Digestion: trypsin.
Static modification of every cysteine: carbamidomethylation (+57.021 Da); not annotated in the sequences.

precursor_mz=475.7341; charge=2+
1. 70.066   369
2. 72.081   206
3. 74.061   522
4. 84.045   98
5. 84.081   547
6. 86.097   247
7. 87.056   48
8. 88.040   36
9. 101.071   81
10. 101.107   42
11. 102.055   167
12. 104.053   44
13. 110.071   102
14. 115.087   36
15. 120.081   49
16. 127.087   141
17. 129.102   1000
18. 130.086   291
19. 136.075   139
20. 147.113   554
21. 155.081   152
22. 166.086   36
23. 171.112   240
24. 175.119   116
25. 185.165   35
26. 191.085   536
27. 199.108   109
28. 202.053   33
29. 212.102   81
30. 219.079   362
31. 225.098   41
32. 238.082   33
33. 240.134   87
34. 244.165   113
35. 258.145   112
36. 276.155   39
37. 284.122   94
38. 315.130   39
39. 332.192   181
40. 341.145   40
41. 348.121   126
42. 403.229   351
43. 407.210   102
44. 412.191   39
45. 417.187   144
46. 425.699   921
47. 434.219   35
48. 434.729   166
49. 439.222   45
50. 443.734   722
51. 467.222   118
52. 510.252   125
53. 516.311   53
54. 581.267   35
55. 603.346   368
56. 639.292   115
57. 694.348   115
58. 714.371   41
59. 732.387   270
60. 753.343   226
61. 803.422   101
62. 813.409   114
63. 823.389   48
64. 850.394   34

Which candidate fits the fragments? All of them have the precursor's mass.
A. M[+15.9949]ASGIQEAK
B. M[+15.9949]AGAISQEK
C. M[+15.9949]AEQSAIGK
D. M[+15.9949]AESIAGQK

Option: D; peptide: M[+15.9949]AESIAGQK. b and y ions that find a matching peak: 4 for A, 5 for B, 6 for C and 9 for D.

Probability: 99%
What each peak is: 129.10 = y1-18, 443.73 = precursor-64^2, 147.11 = y1, 84.08 = imm K-17, 191.09 = a2, 603.35 = y6, 219.08 = b2, 403.23 = y4, 130.09 = y1-17, 732.39 = y7, 86.10 = imm L/I, 332.19 = y3, 102.06 = imm E, 155.08 = b2-64, 348.12 = b3, 467.22 = precursor-17^2, 258.15 = y2-17, 803.42 = y8, 84.05 = imm E-18, 284.12 = b3-64, 101.07 = imm Q, 516.31 = y5, 104.05 = imm M, 101.11 = imm K, 714.37 = y7-18